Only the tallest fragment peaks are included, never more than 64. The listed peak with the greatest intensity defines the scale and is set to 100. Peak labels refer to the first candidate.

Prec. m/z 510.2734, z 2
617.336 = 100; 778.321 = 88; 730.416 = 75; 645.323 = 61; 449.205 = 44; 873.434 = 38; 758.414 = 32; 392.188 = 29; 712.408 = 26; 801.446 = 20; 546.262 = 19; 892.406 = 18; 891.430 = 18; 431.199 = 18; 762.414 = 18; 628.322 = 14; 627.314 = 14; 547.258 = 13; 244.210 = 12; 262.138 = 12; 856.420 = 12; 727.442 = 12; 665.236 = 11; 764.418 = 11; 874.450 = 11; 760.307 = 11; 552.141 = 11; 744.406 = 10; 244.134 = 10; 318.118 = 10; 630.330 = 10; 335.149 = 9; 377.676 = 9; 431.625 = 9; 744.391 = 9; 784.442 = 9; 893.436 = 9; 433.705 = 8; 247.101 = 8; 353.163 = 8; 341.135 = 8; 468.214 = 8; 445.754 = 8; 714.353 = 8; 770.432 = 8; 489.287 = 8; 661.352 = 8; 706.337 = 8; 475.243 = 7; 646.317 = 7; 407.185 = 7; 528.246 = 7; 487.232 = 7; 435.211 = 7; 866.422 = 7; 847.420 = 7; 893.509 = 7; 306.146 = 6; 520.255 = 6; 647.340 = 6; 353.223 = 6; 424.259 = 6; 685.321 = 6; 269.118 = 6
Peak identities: a5+ at 617.336, a6+ at 730.416, b5+ at 645.323, b3+ at 449.205, b7+ at 873.434, b6+ at 758.414, b4+ at 546.262, b3-H2O+ at 431.199, b5-H2O+ at 627.314, y2+ at 262.138, b7-NH3+ at 856.420, y6+ at 727.442, y7++ at 445.754, b4-H2O+ at 528.246
Peptide: EYRPVIDK (very high, 99%)
PTMs: none
Molecular formula: C46H74N12O14
Precursor mass error: -12.2 ppm
Termini: one end was not made by the enzyme
Order not shown by the fragments: none

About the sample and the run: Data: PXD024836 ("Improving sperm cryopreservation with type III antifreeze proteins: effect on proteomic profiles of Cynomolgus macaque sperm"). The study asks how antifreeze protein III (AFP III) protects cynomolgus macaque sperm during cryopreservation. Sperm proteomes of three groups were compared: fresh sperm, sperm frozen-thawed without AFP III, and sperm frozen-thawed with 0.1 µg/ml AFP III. Recorded for this sample: organism: Macaca fascicularis; material: sperm. Protease used: trypsin. What were the spectra measured on? timsTOF Pro.